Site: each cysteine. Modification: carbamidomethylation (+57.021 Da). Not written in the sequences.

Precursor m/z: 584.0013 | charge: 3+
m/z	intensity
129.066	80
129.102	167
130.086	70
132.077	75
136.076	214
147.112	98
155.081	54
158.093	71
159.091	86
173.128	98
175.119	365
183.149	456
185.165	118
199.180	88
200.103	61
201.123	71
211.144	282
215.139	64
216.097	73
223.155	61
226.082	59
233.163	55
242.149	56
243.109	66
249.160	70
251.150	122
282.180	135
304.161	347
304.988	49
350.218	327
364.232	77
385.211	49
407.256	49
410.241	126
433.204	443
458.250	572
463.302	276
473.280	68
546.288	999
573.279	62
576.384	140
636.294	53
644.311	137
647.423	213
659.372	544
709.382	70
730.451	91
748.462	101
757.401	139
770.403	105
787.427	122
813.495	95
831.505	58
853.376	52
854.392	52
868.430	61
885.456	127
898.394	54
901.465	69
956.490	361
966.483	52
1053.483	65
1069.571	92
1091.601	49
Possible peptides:
* VLHIIATTNQLIEER | 99%
Modified residues: none
Elemental formula: C77H132N22O24
Calculated monoisotopic mass: 1748.9785 Da
Matched intensity: 50%
Residues whose order the peaks leave open: V1-H3
Explained peaks: 158.093 (y1-NH3+), 175.119 (y1+), 185.165 (a2+), 216.097 (internal-TN), 223.155 (internal-LH-CO), 242.149 (internal-QL), 243.109 (internal-NQ), 251.150 (internal-LH), 304.161 (y2+), 350.218 (b3+), 364.232 (internal-LHI), 385.211 (y6-H2O++), 433.204 (y3+), 463.302 (b4+), 473.280 (b9-H2O++), 546.288 (y4+), 576.384 (b5+), 647.423 (b6+), 659.372 (y5+), 770.403 (y6-NH3+), 787.427 (y6+), 831.505 (b8-H2O+), 901.465 (y7+)
Apparently also in the isolation window: PLAQLADPWR/2 at m/z 583.82, with 211.144 (b2+), 282.180 (b3+), 410.241 (b4+), 458.250 (y3+), 573.279 (y4+), 644.311 (y5+), 709.382 (b7+), 757.401 (y6+), 885.456 (y7+), 956.490 (y8+), 1069.571 (y9+)

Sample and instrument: The protease used was trypsin. Measured on Q Exactive HF-X (HCD).